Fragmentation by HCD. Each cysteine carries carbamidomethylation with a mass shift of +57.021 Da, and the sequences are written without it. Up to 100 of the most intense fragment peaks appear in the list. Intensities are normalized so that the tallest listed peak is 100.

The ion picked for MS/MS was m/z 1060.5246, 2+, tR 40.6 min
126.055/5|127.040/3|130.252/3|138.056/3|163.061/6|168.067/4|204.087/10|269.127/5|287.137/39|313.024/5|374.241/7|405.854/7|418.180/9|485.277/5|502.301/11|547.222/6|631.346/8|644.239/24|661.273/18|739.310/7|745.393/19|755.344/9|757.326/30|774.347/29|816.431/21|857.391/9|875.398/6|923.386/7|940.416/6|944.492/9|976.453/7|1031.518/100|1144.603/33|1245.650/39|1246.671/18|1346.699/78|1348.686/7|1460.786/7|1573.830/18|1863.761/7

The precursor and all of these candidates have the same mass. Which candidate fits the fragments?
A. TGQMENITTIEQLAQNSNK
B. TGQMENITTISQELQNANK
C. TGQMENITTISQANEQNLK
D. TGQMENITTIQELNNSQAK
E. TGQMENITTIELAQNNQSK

C: TGQMENITTISQANEQNLK.

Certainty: 0.99
Assignments: 269.127 (b3-H2O), 287.137 (b3), 374.241 (y3), 418.180 (b4), 485.277 (y4-NH3), 502.301 (y4), 547.222 (b5), 631.346 (y5), 644.239 (b6-NH3), 661.273 (b6), 745.393 (y6), 757.326 (b7-NH3), 774.347 (b7), 816.431 (y7), 857.391 (b8-H2O), 875.398 (b8), 944.492 (y8), 976.453 (b9), 1031.518 (y9), 1144.603 (y10), 1245.650 (y11), 1346.699 (y12), 1573.830 (y14)